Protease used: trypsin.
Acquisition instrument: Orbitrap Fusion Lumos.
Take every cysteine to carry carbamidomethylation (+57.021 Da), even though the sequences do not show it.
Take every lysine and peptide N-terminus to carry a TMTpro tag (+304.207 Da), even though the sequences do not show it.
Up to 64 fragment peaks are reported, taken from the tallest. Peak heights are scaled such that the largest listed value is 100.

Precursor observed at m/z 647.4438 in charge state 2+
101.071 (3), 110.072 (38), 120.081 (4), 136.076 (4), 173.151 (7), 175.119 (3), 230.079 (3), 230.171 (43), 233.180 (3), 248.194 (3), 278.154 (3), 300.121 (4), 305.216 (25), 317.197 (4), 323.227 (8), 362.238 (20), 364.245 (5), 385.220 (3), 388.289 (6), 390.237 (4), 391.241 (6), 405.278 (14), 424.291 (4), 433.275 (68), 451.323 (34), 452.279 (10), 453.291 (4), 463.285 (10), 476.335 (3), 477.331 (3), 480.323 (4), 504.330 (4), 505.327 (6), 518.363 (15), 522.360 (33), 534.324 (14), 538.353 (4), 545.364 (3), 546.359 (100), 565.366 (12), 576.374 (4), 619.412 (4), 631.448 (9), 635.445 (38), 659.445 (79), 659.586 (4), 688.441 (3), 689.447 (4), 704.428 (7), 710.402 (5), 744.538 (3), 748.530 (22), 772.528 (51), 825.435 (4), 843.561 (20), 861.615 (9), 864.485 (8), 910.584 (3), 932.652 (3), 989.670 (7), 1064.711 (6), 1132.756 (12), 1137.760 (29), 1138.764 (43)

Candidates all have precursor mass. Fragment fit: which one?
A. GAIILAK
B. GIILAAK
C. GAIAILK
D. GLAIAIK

A, that is, GAIILAK. Matching b and y ions: 12 for A, 6 for B, 8 for C and 8 for D.

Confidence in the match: secure, 99%
Fragment ions:
mz,ion
451.323,y1
522.360,y2
635.445,y3
748.530,y4
861.615,y5
932.652,y6
362.238,b1
433.275,b2
546.359,b3
659.445,b4
772.528,b5
843.561,b6
405.278,a2
518.363,a3
631.448,a4
744.538,a5
305.216,whole tag